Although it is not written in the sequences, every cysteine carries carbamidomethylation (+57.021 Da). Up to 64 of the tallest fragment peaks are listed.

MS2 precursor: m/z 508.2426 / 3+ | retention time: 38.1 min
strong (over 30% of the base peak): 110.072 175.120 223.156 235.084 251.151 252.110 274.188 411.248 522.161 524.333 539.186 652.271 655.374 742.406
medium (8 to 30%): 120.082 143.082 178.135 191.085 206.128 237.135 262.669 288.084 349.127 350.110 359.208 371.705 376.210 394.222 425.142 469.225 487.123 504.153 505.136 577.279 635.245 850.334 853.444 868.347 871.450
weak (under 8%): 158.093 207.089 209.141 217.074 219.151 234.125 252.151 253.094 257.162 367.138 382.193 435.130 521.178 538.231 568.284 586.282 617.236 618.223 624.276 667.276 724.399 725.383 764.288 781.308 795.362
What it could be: {"NHDGDIESMLHVR": 0.99}
Modified residues: none
Precursor mass error: +4.3 ppm
Protein: Raftlin-2 (RFTN2, Q52LD8)
Protein's organism: Homo sapiens
Measured neutral mass: 1521.706 Da
Order not fixed by the main ion series: N1-H2, G4-D5
Assignments:
- 175.120: y1
- 274.188: y2
- 411.248: y3
- 206.128: y3^2
- 524.333: y4
- 262.669: y4^2
- 655.374: y5
- 742.406: y6
- 371.705: y6^2
- 871.450: y7
- 252.110: b2
- 367.138: b3
- 539.186: b5
- 652.271: b6
- 781.308: b7
- 868.347: b8
- 158.093: y1-17
- 257.162: y2-17
- 394.222: y3-17
- 724.399: y6-18
- 725.383: y6-17
- 853.444: y7-18
- 235.084: b2-17
- 349.127: b3-18
- 350.110: b3-17
- 521.178: b5-18
- 522.161: b5-17
- 635.245: b6-17
- 764.288: b7-17
- 850.334: b8-18
- 624.276: a6
- 209.141: int. HV-28
- 223.156: int. LH-28
- 237.135: int. HV
- 251.151: int. LH
- 253.094: int. HD
- 288.084: int. DGD
- 382.193: int. MLH
- 425.142: int. HDGD
- 469.225: int. SMLH
- 110.072: imm(H)

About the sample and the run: The sample derives from Homo sapiens. The technique used to fragment the peptides was HCD.